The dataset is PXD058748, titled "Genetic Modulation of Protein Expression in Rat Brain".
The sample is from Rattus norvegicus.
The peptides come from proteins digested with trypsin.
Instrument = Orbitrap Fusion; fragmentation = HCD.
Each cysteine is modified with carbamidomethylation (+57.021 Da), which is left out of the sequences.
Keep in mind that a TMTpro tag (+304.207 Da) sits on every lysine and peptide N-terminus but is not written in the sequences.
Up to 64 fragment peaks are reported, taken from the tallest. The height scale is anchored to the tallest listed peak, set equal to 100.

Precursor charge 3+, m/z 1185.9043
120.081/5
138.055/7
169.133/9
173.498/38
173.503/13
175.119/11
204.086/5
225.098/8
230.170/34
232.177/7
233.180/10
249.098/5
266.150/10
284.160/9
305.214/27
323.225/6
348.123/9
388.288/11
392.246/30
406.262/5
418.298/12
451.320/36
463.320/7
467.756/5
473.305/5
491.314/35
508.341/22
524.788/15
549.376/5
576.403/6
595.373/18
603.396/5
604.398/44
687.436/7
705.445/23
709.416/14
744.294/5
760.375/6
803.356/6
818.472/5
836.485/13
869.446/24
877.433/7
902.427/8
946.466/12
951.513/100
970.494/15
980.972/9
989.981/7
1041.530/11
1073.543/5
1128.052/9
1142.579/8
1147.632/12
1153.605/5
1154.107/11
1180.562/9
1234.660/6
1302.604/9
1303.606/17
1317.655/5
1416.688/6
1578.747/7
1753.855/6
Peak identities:
mz,ion
951.51,b6
604.40,b3
451.32,y1
491.31,b2
392.25,b1
305.21,whole tag
869.45,y5
705.45,b4
508.34,y2
595.37,y3
970.49,y6
709.42,y4
836.49,b5
1147.63,b8
1041.53,y7
266.15,int. PVS-H2O
1302.60,y9
284.16,int. PVS
980.97,b15-NH3++
348.12,int. TMD
225.10,int. HS
1142.58,y8
463.32,a2
1578.75,y11
687.44,b4-H2O
576.40,a3
1234.66,b9
1753.86,b13
818.47,b5-H2O
120.08,imm F
473.31,b2-H2O
ID: SVLTMDPVSFENEHSYLCTATCNSGK, probability 99%
Modifications: only the fixed ones
Backbone bonds with an ion: 19 of 25
Taxon: Rattus norvegicus
Order taken from the database: P7-V8, F10-E13, H14-S15, Y16-L17